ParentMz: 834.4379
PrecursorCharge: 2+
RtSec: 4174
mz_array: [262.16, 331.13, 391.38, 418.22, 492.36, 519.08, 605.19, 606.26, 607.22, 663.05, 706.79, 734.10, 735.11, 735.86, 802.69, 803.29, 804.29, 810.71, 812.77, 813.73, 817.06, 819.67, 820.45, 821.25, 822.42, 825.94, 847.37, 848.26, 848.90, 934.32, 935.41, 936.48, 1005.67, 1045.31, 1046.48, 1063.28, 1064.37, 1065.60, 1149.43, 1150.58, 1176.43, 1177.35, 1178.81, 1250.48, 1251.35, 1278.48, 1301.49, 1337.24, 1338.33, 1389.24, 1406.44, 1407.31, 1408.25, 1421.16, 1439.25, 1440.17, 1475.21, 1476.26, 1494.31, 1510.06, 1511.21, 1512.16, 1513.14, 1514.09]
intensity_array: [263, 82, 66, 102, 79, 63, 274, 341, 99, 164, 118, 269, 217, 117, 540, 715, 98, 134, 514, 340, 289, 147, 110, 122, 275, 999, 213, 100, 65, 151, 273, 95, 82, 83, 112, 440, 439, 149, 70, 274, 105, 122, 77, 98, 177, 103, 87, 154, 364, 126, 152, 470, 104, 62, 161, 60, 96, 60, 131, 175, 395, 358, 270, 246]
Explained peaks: 262.16 y2 +SR | 492.36 y4 +TE | 605.19 y5 +L | 821.25 y7 +SE | 1149.43 y11 | 1250.48 y12 +T | 331.13 b1 +[TMT6plex]-T | 418.22 b2 +S | 519.08 b3 +T | 606.26 b4 +S | 663.05 b5 +G | 847.37 b7 +AI | 1063.28 b9 +SE | 1176.43 b10 +L | 1406.44 b12 +TE | 734.10 y6 or b6 | 934.32 y8 or b8 | 1045.31 b9-H2O or y10-NH3 | 607.22 b4 13C | 848.26 b7 13C
Proposed sequence: [TMT6plex]-TSTSGAISELTESR
Confidence in the match: secure
Modified residues: a TMT 6/10/11-plex tag on the N-terminus | Chemical formula: C65[13C]4H119N18[15N]O28 | Error: +2.2 ppm | Backbone bonds with an ion: 9 of 13 | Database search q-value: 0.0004 | Source protein: Cytospin-B (Specc1, Q5SXY1) | Order not fixed by the main ion series: A6-I7, S8-E9, T11-E12, S13-R14

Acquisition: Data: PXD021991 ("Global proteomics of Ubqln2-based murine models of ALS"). Species listed for the study: Homo sapiens and Mus musculus. Enzyme: trypsin. MS2 fragmentation method: CID. Fragment tolerance: 0.5 m/z.